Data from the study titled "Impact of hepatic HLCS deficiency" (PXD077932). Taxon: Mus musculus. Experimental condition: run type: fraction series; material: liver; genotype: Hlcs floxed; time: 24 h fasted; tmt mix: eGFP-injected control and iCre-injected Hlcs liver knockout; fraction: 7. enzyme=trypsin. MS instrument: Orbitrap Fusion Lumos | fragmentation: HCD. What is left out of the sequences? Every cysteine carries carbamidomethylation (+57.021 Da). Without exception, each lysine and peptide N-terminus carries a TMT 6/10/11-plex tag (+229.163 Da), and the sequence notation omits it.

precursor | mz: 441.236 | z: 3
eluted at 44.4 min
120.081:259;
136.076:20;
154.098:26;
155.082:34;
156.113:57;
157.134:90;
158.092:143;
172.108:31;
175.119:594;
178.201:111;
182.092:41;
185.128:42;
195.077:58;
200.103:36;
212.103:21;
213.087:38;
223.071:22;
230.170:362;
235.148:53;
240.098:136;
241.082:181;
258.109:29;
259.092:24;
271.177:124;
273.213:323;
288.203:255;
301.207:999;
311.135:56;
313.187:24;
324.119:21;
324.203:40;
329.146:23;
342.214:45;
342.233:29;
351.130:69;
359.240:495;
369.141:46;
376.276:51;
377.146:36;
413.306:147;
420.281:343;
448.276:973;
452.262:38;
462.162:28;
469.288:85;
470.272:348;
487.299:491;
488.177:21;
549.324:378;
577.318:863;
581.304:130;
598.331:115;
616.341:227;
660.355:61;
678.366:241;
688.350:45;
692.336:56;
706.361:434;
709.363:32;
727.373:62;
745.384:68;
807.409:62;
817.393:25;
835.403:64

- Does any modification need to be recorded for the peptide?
  No, nothing to report.

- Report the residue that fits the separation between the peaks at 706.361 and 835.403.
  The spacing of 129.042 matches glutamate (E), whose residue mass is 129.043.

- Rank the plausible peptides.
  #1 AFEEEQALR - 99%

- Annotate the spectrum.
  y1 175.119, y2 288.203, y3 359.240, y4 487.299, y5 616.341, y6 745.384, b1 301.207, b2 448.276, b3 577.318, b4 706.361, b5 835.403, y1-17 158.092, y2-17 271.177, y3-17 342.214, y4-18 469.288, y4-17 470.272, y5-18 598.331, y6-18 727.373, b4-18 688.350, b5-18 817.393, a1 273.213, a2 420.281, a3 549.324, a4 678.366, a5 807.409, internal-AL-28 157.134, internal-QA-28 172.108, internal-AL 185.128, internal-QA 200.103, internal-EQ-18 240.098, internal-EE-18 241.082, internal-EQ 258.109, internal-EE 259.092, internal-EQA-18 311.135, internal-QAL 313.187, internal-EQA 329.146, imm(F) 120.081, tag ion 230.170

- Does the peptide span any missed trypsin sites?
  No, none.

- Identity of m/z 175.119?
  Ion: y1. m/z: 175.119. Corresponds to the last residue (R), charge 1+.